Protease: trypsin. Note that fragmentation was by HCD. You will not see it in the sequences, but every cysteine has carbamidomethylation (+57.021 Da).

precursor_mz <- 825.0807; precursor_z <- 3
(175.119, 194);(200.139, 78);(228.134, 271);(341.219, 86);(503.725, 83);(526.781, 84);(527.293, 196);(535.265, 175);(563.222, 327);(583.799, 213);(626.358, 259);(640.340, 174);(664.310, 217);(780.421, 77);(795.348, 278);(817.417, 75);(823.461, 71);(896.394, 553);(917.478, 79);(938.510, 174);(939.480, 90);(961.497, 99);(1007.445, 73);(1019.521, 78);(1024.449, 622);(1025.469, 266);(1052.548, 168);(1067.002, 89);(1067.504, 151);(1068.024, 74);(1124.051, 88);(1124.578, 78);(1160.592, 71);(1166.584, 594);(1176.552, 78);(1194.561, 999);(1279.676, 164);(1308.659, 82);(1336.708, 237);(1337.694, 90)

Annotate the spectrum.
y10 at 1194.561; y8 at 1024.449; b10 at 1166.584; y7 at 896.394; y6 at 795.348; b2 at 228.134; b5 at 626.358; b12 at 1336.708; y5 at 664.310; b10^2+ at 583.799; y1 at 175.119; y4 at 535.265; b11^2+ at 640.340; b8 at 938.510; b9 at 1052.548; b11 at 1279.676; y18^2+ 13C at 1067.504; y18^2+ at 1067.002; b3 at 341.219; b9^2+ at 526.781; y8-H2O^2+ at 503.725; a2 at 200.139; y10-H2O at 1176.552; b14-H2O^2+ at 780.421

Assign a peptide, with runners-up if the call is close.
[Carbamyl]-ALIERPSQNNIGIQTMECSLR
Match confidence: 0.99
Close rivals: n/a

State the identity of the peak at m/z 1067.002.
At m/z 1067.002: y18^2+, corresponding to the last 18 residues (ERPSQNNIGIQTMECSLR), charge 2+.